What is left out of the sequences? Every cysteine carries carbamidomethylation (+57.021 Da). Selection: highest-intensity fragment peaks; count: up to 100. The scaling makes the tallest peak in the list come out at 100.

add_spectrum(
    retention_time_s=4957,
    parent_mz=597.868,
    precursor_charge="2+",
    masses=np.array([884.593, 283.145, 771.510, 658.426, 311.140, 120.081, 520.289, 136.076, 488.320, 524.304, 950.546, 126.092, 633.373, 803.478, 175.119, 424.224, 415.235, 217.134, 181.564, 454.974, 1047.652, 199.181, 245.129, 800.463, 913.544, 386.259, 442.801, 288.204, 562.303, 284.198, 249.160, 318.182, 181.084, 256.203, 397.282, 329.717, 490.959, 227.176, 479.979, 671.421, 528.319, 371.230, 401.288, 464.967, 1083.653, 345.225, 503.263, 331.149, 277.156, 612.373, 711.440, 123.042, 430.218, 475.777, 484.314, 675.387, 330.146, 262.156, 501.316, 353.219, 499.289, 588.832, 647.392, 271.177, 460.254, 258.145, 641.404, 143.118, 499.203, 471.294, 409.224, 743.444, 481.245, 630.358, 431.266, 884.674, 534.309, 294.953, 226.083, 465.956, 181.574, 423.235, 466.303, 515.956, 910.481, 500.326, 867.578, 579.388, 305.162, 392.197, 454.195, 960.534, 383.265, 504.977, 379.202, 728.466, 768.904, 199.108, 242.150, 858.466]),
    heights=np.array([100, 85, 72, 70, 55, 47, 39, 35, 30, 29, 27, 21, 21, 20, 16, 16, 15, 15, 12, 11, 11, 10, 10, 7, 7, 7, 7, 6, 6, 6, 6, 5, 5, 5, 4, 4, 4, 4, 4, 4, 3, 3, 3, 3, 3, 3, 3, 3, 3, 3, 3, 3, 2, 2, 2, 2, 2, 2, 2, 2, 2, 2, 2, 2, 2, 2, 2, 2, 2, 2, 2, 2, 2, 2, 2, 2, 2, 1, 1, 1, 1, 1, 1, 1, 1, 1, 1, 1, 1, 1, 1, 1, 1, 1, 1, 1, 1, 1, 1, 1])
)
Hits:
1. FYLIK[Acetyl]SLIR (prob. 99%)
Mods: acetylation on K5
Formula: C59H95N13O13
Matched intensity: 66%
Bond coverage: 8 of 8
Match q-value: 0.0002
Protein: Nucleolar complex protein 2 (NOC2, P39744)
Taxon: Saccharomyces cerevisiae
Observed mass: 1193.721 Da
Order not shown by the fragments: none
Peak assignments: F immonium at 120.08 | K(ac)-NH3 immonium at 126.09 | Y immonium at 136.08 | K(ac) immonium at 143.12 | y1 at 175.12 | int(LI-CO) at 199.18 | int(LI) at 227.18 | int(YL-CO) at 249.16 | int(IK[Acetyl]-CO) at 256.20 | int(K[Acetyl]S) at 258.15 | y2-NH3 at 271.18 | int(YL) at 277.16 | a2 at 283.15 | int(IK[Acetyl]) at 284.20 | y2 at 288.20 | b2 at 311.14 | y5++ at 329.72 | int(IK[Acetyl]S-H2O) at 353.22 | int(IK[Acetyl]S) at 371.23 | y6++ at 386.26 | int(LIK[Acetyl]) at 397.28 | y3 at 401.29 | b3 at 424.22 | y7++ at 442.80 | y4-NH3 at 471.29 | int(LIK[Acetyl]S) at 484.31 | y4 at 488.32 | y5-NH3 at 641.40 | y5 at 658.43 | y6 at 771.51 | y7 at 884.59 | y8 at 1047.65

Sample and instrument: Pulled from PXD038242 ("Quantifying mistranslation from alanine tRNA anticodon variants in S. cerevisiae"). Sample: Saccharomyces cerevisiae. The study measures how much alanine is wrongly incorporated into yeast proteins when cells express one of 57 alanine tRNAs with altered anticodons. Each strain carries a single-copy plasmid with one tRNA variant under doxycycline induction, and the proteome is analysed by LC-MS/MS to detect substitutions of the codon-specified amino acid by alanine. The sample: material: cells; medium: medium lacking leucine and uracil. The digestion used trypsin. MS instrument: Orbitrap Eclipse | fragmentation: HCD.